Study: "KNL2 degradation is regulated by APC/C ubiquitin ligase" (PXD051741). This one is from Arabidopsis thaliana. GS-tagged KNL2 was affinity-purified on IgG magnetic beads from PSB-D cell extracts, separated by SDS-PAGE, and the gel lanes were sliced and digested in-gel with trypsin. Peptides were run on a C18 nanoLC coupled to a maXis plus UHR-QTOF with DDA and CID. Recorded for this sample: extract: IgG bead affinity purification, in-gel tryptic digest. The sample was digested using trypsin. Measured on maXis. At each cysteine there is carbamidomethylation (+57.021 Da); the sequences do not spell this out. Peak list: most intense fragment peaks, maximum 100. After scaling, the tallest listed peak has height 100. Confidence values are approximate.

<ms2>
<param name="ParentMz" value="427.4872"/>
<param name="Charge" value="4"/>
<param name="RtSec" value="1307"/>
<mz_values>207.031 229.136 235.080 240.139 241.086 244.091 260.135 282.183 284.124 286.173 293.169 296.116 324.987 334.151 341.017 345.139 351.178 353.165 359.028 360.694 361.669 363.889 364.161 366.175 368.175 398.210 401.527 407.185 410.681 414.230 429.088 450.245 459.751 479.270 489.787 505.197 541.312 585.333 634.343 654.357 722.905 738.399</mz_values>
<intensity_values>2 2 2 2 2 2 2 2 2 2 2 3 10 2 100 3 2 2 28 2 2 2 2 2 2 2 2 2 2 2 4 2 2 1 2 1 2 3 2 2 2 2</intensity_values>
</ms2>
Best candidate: VVSGPGEKPM(+15.99)IVVNHK
Conf.: 90%
Close rivals: none
Molecular formula: C75H127N21O22S | Bond coverage: 4 of 15 | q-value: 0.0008 | Precursor neutral mass: 1705.920 Da | Order not fixed by the main ion series: V1-S3, G4-P5, G6-E7, K8-V13, N14-K16
Fragment assignments: {"541.312": "y9++", "286.173": "b3", "634.343": "y11++", "398.210": "y3", "479.270": "b6-H2O"}